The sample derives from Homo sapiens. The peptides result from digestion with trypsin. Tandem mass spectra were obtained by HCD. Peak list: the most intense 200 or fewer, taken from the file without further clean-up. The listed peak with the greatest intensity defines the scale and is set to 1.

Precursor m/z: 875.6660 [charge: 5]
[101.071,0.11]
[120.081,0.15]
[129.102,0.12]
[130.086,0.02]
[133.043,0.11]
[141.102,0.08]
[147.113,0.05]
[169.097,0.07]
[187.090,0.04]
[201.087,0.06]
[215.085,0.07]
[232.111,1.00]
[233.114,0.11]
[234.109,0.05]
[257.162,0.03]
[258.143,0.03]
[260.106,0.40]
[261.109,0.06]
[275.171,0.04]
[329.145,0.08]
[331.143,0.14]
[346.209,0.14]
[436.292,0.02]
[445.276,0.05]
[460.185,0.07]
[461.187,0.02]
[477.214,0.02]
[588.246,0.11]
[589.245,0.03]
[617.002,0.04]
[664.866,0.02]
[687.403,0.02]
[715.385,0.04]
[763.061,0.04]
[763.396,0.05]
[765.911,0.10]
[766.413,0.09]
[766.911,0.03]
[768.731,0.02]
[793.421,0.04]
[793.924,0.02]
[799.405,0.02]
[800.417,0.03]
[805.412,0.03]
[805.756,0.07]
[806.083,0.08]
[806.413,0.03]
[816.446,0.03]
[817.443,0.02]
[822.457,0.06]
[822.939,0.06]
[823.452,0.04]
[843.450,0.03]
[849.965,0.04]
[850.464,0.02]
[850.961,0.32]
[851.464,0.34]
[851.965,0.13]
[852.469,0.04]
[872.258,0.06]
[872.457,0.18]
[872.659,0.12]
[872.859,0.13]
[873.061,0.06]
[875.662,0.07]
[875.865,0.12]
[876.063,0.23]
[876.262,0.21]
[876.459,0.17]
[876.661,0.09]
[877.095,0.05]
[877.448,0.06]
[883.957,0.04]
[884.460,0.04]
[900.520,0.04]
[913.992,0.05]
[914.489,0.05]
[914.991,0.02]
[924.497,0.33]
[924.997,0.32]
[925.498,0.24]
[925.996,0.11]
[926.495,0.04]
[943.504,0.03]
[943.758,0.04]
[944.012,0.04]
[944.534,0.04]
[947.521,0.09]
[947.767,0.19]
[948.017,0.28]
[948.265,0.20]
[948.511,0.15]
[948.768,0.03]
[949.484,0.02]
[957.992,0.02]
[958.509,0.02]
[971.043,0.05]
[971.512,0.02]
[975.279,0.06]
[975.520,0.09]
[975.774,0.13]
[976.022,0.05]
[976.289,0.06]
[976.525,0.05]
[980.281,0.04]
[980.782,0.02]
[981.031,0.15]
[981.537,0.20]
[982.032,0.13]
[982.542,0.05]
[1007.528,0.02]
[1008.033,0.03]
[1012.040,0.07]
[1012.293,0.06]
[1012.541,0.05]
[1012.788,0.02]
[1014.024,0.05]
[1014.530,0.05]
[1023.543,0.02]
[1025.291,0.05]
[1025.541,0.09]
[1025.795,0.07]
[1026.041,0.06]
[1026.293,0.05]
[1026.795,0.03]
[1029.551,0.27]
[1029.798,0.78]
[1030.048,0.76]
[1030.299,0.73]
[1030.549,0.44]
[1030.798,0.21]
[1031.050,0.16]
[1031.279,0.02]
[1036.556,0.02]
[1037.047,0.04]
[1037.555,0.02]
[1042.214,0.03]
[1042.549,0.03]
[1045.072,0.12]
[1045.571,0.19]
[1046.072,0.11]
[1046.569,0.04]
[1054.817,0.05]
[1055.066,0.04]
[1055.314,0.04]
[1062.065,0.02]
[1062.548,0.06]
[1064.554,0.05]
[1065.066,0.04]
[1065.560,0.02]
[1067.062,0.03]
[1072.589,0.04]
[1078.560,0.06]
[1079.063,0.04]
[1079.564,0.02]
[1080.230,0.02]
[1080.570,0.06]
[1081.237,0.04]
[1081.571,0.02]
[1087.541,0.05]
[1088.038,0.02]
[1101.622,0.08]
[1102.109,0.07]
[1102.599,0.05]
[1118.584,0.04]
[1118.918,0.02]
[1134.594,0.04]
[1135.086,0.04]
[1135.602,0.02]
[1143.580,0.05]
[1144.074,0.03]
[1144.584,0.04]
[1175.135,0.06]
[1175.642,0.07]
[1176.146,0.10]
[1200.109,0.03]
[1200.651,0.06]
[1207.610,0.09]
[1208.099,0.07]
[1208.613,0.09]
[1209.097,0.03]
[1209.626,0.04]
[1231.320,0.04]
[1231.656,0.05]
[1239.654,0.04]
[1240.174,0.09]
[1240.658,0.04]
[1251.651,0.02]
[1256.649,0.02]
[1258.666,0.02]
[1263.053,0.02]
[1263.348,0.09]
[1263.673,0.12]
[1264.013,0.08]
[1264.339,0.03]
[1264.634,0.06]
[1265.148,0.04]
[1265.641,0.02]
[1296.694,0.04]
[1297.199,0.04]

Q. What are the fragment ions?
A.
y_1	147.113
y_2	275.171
y_3	346.209
y_4	445.276
y_6	687.403
y_7	816.446
y_8	944.534
y_9	1072.589
y_10	1200.651
y_11^2	664.866
y_12^2	715.385
y_13^2	765.911
y_14^2	822.457
y_15^2	850.961
y_16^2	924.497
y_17^2	981.031
y_18^2	1045.072
y_19^2	1101.622
y_20^2	1175.135
y_21^2	1239.654
y_28^3	1080.230
b_2	260.106
b_3	331.143
b_4	460.185
b_5	588.246
b_9	1023.543
b_11	1251.651
b_20^2	1143.580
b_21^2	1207.610
b_21^3	805.412
y_1-H2O	129.102
y_1-NH3	130.086
y_2-H2O	257.162
y_2-NH3	258.143
y_7-NH3	799.405
y_18-NH3^2	1036.556
b_10-H2O	1118.584
b_20-H2O^2	1134.594
a_1	133.043
a_2	232.111
precursor-NH3^5	872.258
precursor^5	875.662
int(AEQ)	329.145
int(PPLK)	436.292
immonium Q	101.071
immonium F	120.081
a_2 iso1	233.114
b_2 iso1	261.109
b_4 iso1	461.187
b_5 iso1	589.245
y_13^2 iso1	766.413
y_13^2 iso2	766.911
y_7 iso1	817.443
y_15^2 iso1	851.464
y_15^2 iso2	851.965
y_15^2 iso3	852.469
precursor-NH3^5 iso1	872.457
precursor-NH3^5 iso2	872.659
precursor-NH3^5 iso3	872.859
precursor^5 iso1	875.865
precursor^5 iso2	876.063
precursor^5 iso3	876.262
y_16^2 iso1	924.997
y_16^2 iso2	925.498
y_16^2 iso3	925.996
y_17^2 iso1	981.537
y_17^2 iso2	982.032
y_17^2 iso3	982.542
y_18^2 iso1	1045.571
y_18^2 iso2	1046.072
y_18^2 iso3	1046.569
y_28^3 iso1	1080.570
b_20^2 iso1	1144.074
b_20^2 iso2	1144.584
y_20^2 iso1	1175.642
y_20^2 iso2	1176.146

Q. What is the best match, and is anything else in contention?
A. C[Carbamidomethyl]VAEQPPLKLDTSSEKLEFLQLFGLTTQQQKEELVAQK - high, 99%

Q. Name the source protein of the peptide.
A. Genetic suppressor element 1 (GSE1, Q14687), residues 777 to 814.

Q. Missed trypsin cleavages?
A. Yes, 3: after K9, K16 and K31.